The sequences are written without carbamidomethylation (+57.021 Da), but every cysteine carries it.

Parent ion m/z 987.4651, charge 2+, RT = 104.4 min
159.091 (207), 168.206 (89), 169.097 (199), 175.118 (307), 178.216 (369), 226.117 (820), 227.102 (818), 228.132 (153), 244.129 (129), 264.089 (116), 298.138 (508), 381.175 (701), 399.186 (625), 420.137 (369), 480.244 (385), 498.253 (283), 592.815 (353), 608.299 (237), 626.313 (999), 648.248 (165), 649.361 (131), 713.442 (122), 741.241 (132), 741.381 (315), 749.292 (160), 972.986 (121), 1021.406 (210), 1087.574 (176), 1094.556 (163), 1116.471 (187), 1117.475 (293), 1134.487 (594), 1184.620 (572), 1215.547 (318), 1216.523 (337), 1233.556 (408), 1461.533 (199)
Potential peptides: {"CMQLDTTGNLVPAETVQP": "probable"}
Elemental formula: C82H136N22O30S2
Calculated mass: 1972.9234 Da
Explained intensity: 64%
Bonds covered: 7 of 17
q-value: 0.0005
Source protein: GATOR2 complex protein MIOS (MIOS, Q9NXC5)
Taxon: Homo sapiens
Stretches of unproven order: C1-Q3, L4-D5, T7-N9, P12-V16, Q17-P18
Fragment annotation:
* 169.097 = internal-PA
* 226.117 = y2-18
* 227.102 = y2-17
* 228.132 = internal-NL
* 244.129 = y2
* 298.138 = internal-PAE
* 399.186 = internal-PAET
* 420.137 = b3
* 498.253 = internal-PAETV
* 626.313 = y6-18
* 648.248 = b5
* 741.381 = y7
* 749.292 = b6
* 1021.406 = b9
* 1116.471 = b10-18
* 1117.475 = b10-17
* 1134.487 = b10
* 1215.547 = b11-18
* 1216.523 = b11-17
* 1233.556 = b11

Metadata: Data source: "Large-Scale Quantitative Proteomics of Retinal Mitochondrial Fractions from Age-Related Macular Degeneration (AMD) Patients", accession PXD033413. The analysed material came from Homo sapiens. Recorded for this sample: material: retinal pigment epithelium, organelle-enriched fraction; clinical group: early AMD (Minnesota Grading System stage 2). The digestion used trypsin. Spectra from Orbitrap Fusion Lumos.